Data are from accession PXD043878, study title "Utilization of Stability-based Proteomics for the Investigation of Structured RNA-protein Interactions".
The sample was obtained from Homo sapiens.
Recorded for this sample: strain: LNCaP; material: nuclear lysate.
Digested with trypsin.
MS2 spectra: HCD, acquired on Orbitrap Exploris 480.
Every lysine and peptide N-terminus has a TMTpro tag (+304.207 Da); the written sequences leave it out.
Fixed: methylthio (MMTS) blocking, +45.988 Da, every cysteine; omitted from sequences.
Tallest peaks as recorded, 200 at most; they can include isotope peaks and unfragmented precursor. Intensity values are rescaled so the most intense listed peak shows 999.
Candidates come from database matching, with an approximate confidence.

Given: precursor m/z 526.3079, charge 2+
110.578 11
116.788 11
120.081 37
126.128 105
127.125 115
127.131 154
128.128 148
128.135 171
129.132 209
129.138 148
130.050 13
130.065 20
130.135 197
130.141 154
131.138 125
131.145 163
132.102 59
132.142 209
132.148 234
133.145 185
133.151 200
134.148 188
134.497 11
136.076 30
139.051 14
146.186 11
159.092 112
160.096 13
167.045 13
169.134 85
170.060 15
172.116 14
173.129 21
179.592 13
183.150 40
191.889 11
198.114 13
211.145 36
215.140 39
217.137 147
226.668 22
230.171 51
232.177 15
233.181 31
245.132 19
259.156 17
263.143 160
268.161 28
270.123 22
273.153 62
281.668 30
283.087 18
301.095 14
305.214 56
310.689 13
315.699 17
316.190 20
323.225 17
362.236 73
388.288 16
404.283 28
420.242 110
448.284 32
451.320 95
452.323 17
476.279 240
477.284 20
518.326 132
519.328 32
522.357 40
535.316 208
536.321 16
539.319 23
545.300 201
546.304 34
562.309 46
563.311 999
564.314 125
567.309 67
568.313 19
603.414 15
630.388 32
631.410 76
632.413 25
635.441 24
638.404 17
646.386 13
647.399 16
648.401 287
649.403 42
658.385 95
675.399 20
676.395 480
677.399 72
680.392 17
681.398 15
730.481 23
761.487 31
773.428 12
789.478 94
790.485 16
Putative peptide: GNSIIML
Certainty: good
Modified residues: only the fixed ones
Elemental formula: C40[13C]7H83N9[15N]2O13S
Precursor mass error: -5.3 ppm
Bonds covered: 5 of 6
Precursor neutral mass: 1050.601 Da
Peptide ends: one end was not made by the enzyme
Fragment ions:
126.13  reporter ion
127.13  reporter ion
127.13  reporter ion
128.13  reporter ion
128.14  reporter ion
129.13  reporter ion
129.14  reporter ion
130.14  reporter ion
130.14  reporter ion
131.14  reporter ion
131.15  reporter ion
132.14  reporter ion
132.15  reporter ion
133.15  reporter ion
133.15  reporter ion
134.15  reporter ion
245.13  y2-H2O+
263.14  y2+
305.21  whole tag
362.24  b1+
448.28  a2+
476.28  b2+
477.28  b2+ isotope
535.32  a3+
536.32  a3+ isotope
545.30  b3-H2O+
546.30  b3-H2O+ isotope
563.31  b3+
564.31  b3+ isotope
648.40  a4+
649.40  a4+ isotope
658.39  b4-H2O+
676.40  b4+
677.40  b4+ isotope
761.49  a5+
789.48  b5+
790.49  b5+ isotope